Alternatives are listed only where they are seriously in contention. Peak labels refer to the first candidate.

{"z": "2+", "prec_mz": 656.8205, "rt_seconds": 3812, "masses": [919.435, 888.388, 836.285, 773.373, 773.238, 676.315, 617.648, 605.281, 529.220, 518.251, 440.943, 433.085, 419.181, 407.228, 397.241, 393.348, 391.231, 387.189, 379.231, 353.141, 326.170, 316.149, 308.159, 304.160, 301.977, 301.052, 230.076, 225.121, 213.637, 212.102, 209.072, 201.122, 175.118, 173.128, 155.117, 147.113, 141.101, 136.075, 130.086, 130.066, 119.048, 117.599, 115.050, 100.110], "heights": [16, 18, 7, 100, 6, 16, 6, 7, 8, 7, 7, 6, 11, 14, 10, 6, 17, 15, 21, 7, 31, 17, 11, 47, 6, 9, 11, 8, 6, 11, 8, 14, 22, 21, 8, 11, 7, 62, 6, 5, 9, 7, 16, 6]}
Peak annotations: 175.12 -> y1 +R | 304.16 -> y2 +E | 419.18 -> y3 +D | 518.25 -> y4 +V | 605.28 -> y5 +S | 676.32 -> y6 +A | 773.37 -> y7 +P | 387.19 -> y7++ | 888.39 -> y8 +D | 225.12 -> b2 +(pyro)-QL | 326.17 -> b3 +T | 308.16 -> b3-H2O | 407.23 -> b4-H2O | 173.13 -> internal TV-CO | 201.12 -> internal TV | 316.15 -> internal TVD
Candidate sequences:
- (pyro)-QLTVDPASVDER [very high]
Modified residues: cyclisation to pyroglutamate on the N-terminus | Elemental formula: C55H89N15O22 | Monoisotopic mass: 1311.6307 Da | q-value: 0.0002 | From protein: Novel STAND NTPase 5 domain-containing protein (NITMOv2_0746, A0A0K2G995) | Position in protein: 102-113 | Taxon: Nitrospira moscoviensis

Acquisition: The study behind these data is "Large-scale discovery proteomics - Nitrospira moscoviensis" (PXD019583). Organism: Nitrospira moscoviensis. Experimental condition: run type: fraction series; strain: M-1; genome: NZ_CP011801.1; material: cells; medium: NOB mineral salts medium with nitrite; setting: membrane bioreactor, steady state; extract: soluble protein fraction, high pH reversed-phase fractionated; fraction: high pH fraction 2. The proteins underwent trypsin digestion. MS/MS acquired on Q Exactive.